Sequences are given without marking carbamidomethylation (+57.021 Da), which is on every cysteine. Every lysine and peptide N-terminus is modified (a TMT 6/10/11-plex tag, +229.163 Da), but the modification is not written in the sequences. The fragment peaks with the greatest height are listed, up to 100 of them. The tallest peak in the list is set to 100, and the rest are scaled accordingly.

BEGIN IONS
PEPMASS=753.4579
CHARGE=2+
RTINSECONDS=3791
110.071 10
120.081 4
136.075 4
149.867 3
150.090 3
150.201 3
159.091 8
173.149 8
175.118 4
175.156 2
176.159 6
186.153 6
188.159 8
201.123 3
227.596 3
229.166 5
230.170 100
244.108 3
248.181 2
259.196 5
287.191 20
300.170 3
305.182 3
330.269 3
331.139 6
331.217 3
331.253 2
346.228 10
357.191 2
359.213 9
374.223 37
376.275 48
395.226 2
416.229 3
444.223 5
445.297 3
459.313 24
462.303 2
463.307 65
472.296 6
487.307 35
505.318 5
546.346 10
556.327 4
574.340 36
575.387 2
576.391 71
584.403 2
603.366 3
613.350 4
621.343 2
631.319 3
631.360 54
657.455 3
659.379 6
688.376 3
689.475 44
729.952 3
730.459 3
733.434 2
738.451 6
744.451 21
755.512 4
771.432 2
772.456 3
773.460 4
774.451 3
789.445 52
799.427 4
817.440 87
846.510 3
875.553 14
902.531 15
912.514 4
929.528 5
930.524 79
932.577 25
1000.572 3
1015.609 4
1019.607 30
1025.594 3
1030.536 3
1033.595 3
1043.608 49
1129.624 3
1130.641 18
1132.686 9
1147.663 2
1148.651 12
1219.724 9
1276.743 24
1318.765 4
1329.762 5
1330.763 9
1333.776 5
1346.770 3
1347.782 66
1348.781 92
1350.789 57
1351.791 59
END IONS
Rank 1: GSLSGWILSK (near certain)
Calculated monoisotopic mass: 1504.9019 Da | Cleavages seen: 9 of 9 | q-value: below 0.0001 | Protein: Calnexin (Canx, P35564) | Species: Mus musculus | Neutral mass: 1504.901 Da | Residues the ladder does not order: none
Explained peaks:
- 230.170: cleaved tag
- 817.440: b6
- 930.524: b7
- 576.391: y3
- 463.307: y2
- 631.360: b5
- 789.445: a6
- 1043.608: b8
- 376.275: y1
- 689.475: y4
- 374.223: b2
- 574.340: b4
- 487.307: b3
- 1019.607: y7
- 932.577: y6
- 459.313: a3
- 744.451: prec-H2O^2+
- 287.191: b1
- 1130.641: b9
- 902.531: a7
- 875.553: y5
- 546.346: a4
- 346.228: a2
- 1132.686: y8
- 1219.724: y9
- 159.091: immonium W
- 331.139: internal SGW
- 444.223: internal LSGW
- 259.196: a1
- 1015.609: a8
- 613.350: b5-H2O
- 556.327: b4-H2O
- 799.427: b6-H2O
- 912.514: b7-H2O
- 244.108: internal GW
- 445.297: y2-H2O
- 603.366: a5
- 201.123: internal SL
- 300.170: internal WI
- 1025.594: b8-H2O
- 357.191: internal GWI

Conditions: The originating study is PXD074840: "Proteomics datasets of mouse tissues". Organism(s): Mus musculus. The digest was prepared with trypsin. Instrument used: Orbitrap Exploris 240. Fragmentation used: HCD.